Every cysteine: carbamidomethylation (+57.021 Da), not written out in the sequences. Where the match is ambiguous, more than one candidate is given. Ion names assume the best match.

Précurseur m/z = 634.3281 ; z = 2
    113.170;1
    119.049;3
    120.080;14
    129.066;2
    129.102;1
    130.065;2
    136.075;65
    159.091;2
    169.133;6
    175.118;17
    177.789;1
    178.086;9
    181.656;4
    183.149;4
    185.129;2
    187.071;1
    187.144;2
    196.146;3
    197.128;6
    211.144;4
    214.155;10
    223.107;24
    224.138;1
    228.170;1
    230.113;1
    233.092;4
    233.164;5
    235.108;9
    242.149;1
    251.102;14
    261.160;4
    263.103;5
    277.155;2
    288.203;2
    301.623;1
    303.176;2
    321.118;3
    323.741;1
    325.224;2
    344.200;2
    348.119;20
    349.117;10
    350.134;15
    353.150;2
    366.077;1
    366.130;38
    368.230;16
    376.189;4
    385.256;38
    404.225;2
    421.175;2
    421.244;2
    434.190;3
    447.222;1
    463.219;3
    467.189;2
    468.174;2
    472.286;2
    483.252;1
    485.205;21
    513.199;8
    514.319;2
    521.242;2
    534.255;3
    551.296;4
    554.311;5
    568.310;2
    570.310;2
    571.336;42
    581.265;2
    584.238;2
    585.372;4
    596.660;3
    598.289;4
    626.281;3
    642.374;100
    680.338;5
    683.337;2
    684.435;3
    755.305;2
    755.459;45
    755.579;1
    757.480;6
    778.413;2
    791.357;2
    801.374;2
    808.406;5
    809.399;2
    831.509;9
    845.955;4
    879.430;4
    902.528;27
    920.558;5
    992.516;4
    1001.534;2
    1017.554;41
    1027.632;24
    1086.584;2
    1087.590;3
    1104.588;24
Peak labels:
175.118: y1
288.203: y2
385.256: y3
571.336: y4
642.374: y5
755.459: y6
902.528: y7
1017.554: y8
1104.588: y9
251.102: b2
366.130: b3
513.199: b4
626.281: b5
368.230: y3-NH3
554.311: y4-NH3
1086.584: y9-H2O
233.092: b2-H2O
348.119: b3-H2O
223.107: a2
485.205: a4
598.289: a5
183.149: internal PI-CO
185.129: internal IA
211.144: internal PI
233.164: internal FI-CO
235.108: internal DF-CO
261.160: internal FI
263.103: internal DF
350.134: internal SDF
376.189: internal DFI
447.222: internal DFIA
463.219: internal SDFI
120.080: imm F
136.075: imm Y
159.091: imm W
Proposed peptide: YSDFIAWPIR
Confidence: almost certain
Alternative assignments: none in contention
Formula: C62H86N14O15
Calculated mass: 1266.6397 Da
Error: +1.5 ppm
Cleavages seen: 9 of 9
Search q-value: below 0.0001
Protein: Chaperone protein HtpG (htpG, P9WMJ7)
Protein positions: 206-215
Taxon: Mycobacterium tuberculosis
Residues the ladder does not order: none
Apparently also in the isolation window: AASPVEQIIIAQEFTAGR, charge 3, m/z 634.34; its peaks: b3 230.113, y3 303.176, y4 404.225, y5 551.296, y6 680.338, b7 683.337, y8 879.430, y9 992.516

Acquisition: Origin (species): Mycobacterium tuberculosis H37Rv. The protease used was trypsin. Tandem mass spectra were obtained on Orbitrap Eclipse.